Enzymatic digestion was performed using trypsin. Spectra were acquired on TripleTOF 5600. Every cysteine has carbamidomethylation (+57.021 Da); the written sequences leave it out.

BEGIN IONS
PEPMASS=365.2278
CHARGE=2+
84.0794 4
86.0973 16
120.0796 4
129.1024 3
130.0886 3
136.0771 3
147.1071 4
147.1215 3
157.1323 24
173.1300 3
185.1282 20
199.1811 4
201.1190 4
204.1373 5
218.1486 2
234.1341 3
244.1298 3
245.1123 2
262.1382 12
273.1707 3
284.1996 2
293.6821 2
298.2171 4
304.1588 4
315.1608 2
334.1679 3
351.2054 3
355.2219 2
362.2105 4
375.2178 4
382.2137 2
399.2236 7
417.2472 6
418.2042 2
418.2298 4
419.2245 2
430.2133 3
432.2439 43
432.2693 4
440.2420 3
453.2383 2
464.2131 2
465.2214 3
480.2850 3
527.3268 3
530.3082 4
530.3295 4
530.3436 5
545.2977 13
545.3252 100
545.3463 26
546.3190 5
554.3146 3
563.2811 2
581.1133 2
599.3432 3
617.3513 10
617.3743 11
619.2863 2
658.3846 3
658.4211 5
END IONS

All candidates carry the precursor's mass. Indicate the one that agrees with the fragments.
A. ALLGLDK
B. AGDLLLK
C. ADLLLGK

Pick A, ALLGLDK. Looking at matched b and y ions, we get 8 for A, 1 for B and 2 for C.

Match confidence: 0.95
Fragment matches: 262.1382 = y2 +DK, 375.2178 = y3 +L, 432.2439 = y4 +G, 545.3252 = y5 +L, 273.1707 = y5++, 658.4211 = y6 +L, 185.1282 = b2 +AL, 298.2171 = b3 +L, 129.1024 = y1-H2O, 130.0886 = y1-NH3, 244.1298 = y2-H2O, 245.1123 = y2-NH3, 527.3268 = y5-H2O, 157.1323 = a2, 399.2236 = internal LGLD, 84.0794 = immonium K-NH3, 86.0973 = immonium L/I